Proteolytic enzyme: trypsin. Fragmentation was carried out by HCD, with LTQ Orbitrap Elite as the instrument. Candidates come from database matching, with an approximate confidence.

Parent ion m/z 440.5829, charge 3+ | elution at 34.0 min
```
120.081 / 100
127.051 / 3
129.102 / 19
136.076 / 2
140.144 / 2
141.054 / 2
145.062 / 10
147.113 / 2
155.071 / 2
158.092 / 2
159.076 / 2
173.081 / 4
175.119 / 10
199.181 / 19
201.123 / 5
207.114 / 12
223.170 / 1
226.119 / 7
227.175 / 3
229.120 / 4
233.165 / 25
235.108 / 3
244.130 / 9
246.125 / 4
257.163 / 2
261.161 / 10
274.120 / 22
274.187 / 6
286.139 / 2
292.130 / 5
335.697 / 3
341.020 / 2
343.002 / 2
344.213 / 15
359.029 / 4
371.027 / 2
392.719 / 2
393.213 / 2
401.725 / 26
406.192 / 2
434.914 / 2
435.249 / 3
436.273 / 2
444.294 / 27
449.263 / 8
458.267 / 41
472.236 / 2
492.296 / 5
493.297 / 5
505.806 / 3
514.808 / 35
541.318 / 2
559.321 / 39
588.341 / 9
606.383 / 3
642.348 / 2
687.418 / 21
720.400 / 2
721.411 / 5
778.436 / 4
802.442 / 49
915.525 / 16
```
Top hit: GSFLIDKDGIVR
Match confidence: 0.99
Alternative assignments: n/a
Monoisotopic mass: 1318.7245 Da; Matched intensity: 85%; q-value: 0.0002; Measured neutral mass: 1318.727 Da; Order not fixed by the main ion series: G1-S2, G9-I10
Ions assigned:
* 120.081 = immonium F
* 127.051 = b2-H2O
* 145.062 = b2
* 158.092 = y1-NH3
* 175.119 = y1
* 199.181 = int LI-CO
* 201.123 = int ID-CO
* 207.114 = int SF-CO
* 227.175 = int LI
* 229.120 = int ID
* 233.165 = int FL-CO
* 235.108 = int SF
* 244.130 = int DK
* 257.163 = y2-NH3
* 261.161 = int FL
* 274.120 = b3-H2O
* 274.187 = y2
* 286.139 = int DGI
* 292.130 = b3
* 335.697 = y6-NH3^2
* 344.213 = y6^2
* 392.719 = y7-H2O^2
* 393.213 = y7-NH3^2
* 401.725 = y7^2
* 444.294 = y4
* 449.263 = y8-H2O^2
* 458.267 = y8^2
* 505.806 = y9-H2O^2
* 514.808 = y9^2
* 541.318 = y5-H2O
* 559.321 = y5
* 588.341 = y10^2
* 687.418 = y6
* 802.442 = y7
* 915.525 = y8